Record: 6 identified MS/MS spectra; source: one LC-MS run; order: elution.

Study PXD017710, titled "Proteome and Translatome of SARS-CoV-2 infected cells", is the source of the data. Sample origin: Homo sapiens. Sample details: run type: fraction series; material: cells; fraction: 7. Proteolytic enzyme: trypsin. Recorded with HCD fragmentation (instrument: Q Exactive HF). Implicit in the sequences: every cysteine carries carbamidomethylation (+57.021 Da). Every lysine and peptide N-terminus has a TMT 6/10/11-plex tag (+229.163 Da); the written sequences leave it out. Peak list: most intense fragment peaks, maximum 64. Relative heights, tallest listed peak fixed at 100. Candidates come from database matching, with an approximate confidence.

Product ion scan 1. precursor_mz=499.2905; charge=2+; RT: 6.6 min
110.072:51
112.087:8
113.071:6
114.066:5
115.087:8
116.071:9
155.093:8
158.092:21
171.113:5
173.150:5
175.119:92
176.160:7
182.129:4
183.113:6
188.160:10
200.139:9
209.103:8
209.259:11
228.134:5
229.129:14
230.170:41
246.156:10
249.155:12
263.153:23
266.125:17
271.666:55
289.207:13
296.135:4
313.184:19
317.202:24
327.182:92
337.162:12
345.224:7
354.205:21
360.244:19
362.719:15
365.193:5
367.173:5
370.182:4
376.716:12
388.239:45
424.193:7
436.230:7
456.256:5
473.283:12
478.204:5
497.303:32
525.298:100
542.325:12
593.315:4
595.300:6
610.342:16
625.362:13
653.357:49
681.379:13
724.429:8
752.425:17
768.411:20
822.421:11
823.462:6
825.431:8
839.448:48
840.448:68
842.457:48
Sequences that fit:
* SAHQVAR (confident)
Residues the ladder does not order: none
Fragment ions:
175.119 y1
246.156 y2
345.224 y3
473.283 y4
610.342 y5
681.379 y6
317.202 b1
388.239 b2
525.298 b3
653.357 b4
327.182 b4²⁺
752.425 b5
376.716 b5²⁺
823.462 b6
158.092 y1-NH3
229.129 y2-NH3
456.256 y4-NH3
593.315 y5-NH3
289.207 a1
360.244 a2
497.303 a3
625.362 a4
724.429 a5
171.113 int VA
200.139 int QV-CO
209.103 int AH
228.134 int QV
266.125 int HQ
337.162 int AHQ
365.193 int HQV
436.230 int AHQV
110.072 imm H
112.087 imm R-NH3
230.170 tag ion

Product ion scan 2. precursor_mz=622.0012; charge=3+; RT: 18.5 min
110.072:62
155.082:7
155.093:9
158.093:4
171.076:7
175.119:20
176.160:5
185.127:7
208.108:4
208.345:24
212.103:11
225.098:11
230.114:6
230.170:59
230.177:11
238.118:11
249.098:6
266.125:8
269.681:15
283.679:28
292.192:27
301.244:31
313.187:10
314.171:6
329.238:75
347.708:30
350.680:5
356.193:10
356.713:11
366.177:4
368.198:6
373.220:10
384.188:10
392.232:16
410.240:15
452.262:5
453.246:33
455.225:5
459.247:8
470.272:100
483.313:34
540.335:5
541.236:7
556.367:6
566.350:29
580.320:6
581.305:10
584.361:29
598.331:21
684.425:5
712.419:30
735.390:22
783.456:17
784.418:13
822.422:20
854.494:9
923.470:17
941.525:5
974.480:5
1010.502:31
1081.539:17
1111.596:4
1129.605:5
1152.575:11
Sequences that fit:
* VPGTQAASTSHQPPTR (confident)
Residues the ladder does not order: P2-G3, P14-T15
Fragment ions:
175.119 y1
373.220 y3
470.272 y4
598.331 y5
735.390 y6
368.198 y6²⁺
822.422 y7
923.470 y8
1010.502 y9
1081.539 y10
1152.575 y11
329.238 b1
483.313 b3
584.361 b4
712.419 b5
783.456 b6
854.494 b7
941.525 b8
1129.605 b10
158.093 y1-NH3
356.193 y3-NH3
452.262 y4-H2O
453.246 y4-NH3
580.320 y5-H2O
581.305 y5-NH3
566.350 b4-H2O
1111.596 b10-H2O
301.244 a1
556.367 a4
684.425 a5
155.082 int PG
212.103 int TQ-H2O
225.098 int SH
230.114 int TQ
266.125 int HQ
384.188 int PGTQ
455.225 int PGTQA
110.072 imm H
230.170 tag ion

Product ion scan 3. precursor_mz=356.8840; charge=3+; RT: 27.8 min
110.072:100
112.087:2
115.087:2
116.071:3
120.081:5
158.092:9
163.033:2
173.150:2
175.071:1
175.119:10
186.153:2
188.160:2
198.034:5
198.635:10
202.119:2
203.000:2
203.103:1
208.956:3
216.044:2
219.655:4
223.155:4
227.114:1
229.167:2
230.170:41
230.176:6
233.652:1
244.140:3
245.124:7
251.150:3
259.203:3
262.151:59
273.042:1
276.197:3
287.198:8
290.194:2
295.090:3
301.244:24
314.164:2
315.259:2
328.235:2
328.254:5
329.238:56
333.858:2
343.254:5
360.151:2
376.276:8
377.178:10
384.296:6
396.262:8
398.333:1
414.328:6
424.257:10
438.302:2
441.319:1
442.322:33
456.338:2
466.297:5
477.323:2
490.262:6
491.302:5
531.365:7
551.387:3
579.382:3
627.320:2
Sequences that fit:
* VLHIDSR (confident)
Residues the ladder does not order: none
Fragment ions:
175.119 y1
262.151 y2
377.178 y3
490.262 y4
627.320 y5
314.164 y5²⁺
329.238 b1
442.322 b2
579.382 b3
290.194 b3²⁺
158.092 y1-NH3
244.140 y2-H2O
245.124 y2-NH3
360.151 y3-NH3
301.244 a1
414.328 a2
551.387 a3
223.155 int LH-CO
251.150 int LH
110.072 imm H
112.087 imm R-NH3
230.170 tag ion

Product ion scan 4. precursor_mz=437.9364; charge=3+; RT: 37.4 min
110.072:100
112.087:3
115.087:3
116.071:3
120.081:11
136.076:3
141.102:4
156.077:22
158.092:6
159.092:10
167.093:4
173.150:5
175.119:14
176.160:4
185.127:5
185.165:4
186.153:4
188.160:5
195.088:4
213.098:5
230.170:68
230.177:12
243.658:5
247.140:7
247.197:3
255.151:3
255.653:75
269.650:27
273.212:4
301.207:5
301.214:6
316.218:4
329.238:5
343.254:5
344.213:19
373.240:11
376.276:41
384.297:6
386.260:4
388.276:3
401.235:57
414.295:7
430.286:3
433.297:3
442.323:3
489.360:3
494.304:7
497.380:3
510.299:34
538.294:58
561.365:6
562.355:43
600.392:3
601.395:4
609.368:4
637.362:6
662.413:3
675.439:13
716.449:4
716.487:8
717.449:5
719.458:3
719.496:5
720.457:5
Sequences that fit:
* NGHVIWK (confident)
Residues the ladder does not order: none
Fragment ions:
376.276 y1
562.355 y2
675.439 y3
344.213 b1
401.235 b2
538.294 b3
269.650 b3²⁺
637.362 b4
316.218 a1
373.240 a2
510.299 a3
609.368 a4
167.093 int GH-CO
195.088 int GH
110.072 imm H
159.092 imm W
230.170 tag ion

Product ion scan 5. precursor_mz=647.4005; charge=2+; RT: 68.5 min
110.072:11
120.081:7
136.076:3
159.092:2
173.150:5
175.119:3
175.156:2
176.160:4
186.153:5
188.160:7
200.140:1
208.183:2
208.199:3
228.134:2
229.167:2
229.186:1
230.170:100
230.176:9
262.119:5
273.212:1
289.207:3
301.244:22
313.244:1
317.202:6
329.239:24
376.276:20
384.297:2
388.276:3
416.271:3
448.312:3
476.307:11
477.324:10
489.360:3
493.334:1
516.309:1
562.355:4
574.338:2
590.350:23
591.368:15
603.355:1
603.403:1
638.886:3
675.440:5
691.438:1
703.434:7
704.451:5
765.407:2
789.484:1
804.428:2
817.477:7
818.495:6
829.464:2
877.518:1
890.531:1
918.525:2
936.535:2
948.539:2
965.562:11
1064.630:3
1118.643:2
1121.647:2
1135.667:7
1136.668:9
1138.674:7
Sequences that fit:
* VFNINTK (confident)
Residues the ladder does not order: none
Fragment ions:
376.276 y1
477.324 y2
591.368 y3
704.451 y4
818.495 y5
965.562 y6
329.239 b1
476.307 b2
590.350 b3
703.434 b4
817.477 b5
918.525 b6
574.338 y3-NH3
948.539 y6-NH3
301.244 a1
448.312 a2
562.355 a3
675.440 a4
789.484 a5
890.531 a6
638.886 precursor-NH3²⁺
200.140 int NI-CO
228.134 int NI
262.119 int FN
120.081 imm F
230.170 tag ion

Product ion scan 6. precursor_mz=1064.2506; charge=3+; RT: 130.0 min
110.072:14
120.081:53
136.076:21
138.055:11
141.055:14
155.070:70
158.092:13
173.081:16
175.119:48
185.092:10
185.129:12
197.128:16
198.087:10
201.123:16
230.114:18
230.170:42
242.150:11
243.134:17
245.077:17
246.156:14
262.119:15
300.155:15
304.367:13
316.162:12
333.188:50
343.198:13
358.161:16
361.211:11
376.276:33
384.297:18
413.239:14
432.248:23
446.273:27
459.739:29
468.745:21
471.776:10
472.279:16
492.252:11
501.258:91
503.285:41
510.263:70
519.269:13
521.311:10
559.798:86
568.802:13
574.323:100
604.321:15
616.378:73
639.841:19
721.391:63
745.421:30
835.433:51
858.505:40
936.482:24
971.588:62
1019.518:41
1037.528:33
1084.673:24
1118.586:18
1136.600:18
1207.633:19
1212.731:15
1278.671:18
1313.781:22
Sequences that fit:
* MAAAFNTTVAALEDELTQLILEGLISAR (confident)
Residues the ladder does not order: L12-L16, G23-L24
Fragment ions:
175.119 y1
246.156 y2
333.188 y3
446.273 y4
616.378 y6
745.421 y7
858.505 y8
971.588 y9
1084.673 y10
1212.731 y11
1313.781 y12
361.211 b1
432.248 b2
503.285 b3
574.323 b4
721.391 b5
835.433 b6
936.482 b7
1037.528 b8
1136.600 b9
1207.633 b10
1278.671 b11
158.092 y1-NH3
316.162 y3-NH3
1019.518 b8-H2O
1118.586 b9-H2O
185.129 int AL
201.123 int TV
230.114 int TQ
242.150 int QL
243.134 int LE
245.077 int ED
262.119 int FN
300.155 int LEG
343.198 int LTQ
358.161 int LED
413.239 int ILEG
120.081 imm F
230.170 tag ion